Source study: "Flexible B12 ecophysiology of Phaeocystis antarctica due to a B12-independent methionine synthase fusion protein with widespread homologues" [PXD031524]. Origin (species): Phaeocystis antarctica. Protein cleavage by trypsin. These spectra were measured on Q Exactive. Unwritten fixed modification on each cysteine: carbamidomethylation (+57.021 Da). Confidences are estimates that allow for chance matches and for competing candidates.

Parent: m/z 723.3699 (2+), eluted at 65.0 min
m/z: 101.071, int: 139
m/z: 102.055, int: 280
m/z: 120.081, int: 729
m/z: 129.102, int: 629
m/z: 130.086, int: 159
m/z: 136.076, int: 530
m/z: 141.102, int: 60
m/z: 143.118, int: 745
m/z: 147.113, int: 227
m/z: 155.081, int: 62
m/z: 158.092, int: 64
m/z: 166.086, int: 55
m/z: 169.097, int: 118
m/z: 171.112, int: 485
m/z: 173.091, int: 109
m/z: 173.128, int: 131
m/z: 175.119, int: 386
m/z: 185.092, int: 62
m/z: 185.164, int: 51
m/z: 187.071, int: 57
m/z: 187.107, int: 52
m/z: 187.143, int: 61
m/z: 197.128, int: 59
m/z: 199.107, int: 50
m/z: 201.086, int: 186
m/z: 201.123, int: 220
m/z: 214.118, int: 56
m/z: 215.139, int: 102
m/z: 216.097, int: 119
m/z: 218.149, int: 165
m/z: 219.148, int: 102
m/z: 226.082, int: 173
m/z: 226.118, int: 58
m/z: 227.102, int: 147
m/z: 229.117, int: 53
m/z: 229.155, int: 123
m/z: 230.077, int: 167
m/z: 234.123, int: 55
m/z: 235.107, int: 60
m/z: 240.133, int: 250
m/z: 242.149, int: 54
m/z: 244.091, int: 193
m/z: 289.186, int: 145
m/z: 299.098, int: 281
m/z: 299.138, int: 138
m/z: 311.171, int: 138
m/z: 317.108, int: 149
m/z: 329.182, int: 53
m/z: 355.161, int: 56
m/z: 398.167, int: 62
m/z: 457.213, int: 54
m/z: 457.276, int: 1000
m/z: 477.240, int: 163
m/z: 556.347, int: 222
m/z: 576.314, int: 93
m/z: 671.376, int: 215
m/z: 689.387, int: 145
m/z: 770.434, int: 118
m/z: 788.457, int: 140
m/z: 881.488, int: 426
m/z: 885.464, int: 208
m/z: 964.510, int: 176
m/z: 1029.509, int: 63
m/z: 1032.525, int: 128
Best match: GLENFDVDVPAAAK, very high
Modified residues: none
Chemical formula: C64H100N16O22
Calculated monoisotopic mass: 1444.7198 Da
Precursor error: +3.8 ppm
Share of listed intensity explained: 58%
Cleavages seen: 10 of 13
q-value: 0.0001
From protein: SUI1 domain-containing protein (PANT1444_LOCUS671, A0A7S0DW97)
Taxon: Phaeocystis antarctica
Precursor neutral mass: 1444.725 Da
Identified fragments:
- 147.113: y_1
- 218.149: y_2
- 289.186: y_3
- 457.276: y_5
- 556.347: y_6
- 671.376: y_7
- 770.434: y_8
- 885.464: y_9
- 1032.525: y_10
- 171.112: b_2
- 129.102: y_1-H2O
- 130.086: y_1-NH3
- 201.123: y_2-NH3
- 143.118: a_2
- 141.102: internal PA-CO
- 169.097: internal PA
- 197.128: internal VP
- 214.118: internal AAA
- 216.097: internal EN-CO
- 226.082: internal EN-H2O
- 240.133: internal PAA
- 244.091: internal EN
- 311.171: internal PAAA
- 102.055: imm E
- 120.081: imm F